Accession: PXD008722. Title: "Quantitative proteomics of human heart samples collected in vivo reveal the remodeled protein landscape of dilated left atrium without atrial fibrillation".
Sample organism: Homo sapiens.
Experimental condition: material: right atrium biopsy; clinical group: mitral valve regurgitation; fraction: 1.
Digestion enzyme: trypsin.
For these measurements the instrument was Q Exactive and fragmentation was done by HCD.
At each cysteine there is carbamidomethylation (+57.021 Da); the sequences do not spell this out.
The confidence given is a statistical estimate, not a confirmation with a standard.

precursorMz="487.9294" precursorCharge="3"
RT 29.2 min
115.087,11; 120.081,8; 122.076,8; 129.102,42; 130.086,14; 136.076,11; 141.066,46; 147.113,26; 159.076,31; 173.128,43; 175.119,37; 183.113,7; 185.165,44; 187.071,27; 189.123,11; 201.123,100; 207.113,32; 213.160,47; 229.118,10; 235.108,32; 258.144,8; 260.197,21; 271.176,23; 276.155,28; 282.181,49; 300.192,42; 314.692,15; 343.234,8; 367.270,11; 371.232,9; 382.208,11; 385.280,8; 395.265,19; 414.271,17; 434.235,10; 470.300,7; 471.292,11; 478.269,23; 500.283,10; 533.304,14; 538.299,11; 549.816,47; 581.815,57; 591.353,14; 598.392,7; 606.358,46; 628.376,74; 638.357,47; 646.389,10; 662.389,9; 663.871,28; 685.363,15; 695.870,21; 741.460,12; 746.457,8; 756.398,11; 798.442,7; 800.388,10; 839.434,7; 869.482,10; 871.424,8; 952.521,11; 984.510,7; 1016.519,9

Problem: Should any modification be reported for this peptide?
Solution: Yes, report oxidation on M11.

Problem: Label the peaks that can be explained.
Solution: y1 +K at 147.113, y2 +L at 260.197, y4 +AM(+15.99) at 478.269, y5 +I at 591.353, y6 +A at 662.389, y9++ +REQ at 538.299, y10++ +S at 581.815, y11++ +I at 638.357, y12++ +D at 695.870, b2 +AD at 187.071, b7 at 800.388, b8 +A at 871.424, b9 +I at 984.510, y1-H2O at 129.102, y1-NH3 at 130.086, y3-CH4SO at 343.234, y4-CH4SO at 414.271, y6-CH4SO at 598.392, y10-CH4SO++ at 549.816, y11-CH4SO++ at 606.358, y12-CH4SO++ at 663.871, a2 at 159.076

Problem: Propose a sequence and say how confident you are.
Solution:
- ADISREQAIAM(+15.99)LK - 0.99

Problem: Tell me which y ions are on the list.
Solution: y1, y2, y4, y5, y6, y9, y10, y11 and y12.

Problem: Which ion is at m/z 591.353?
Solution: The identity of the m/z 591.353 peak is y5: the last 5 residues (IAMLK), charge 1+.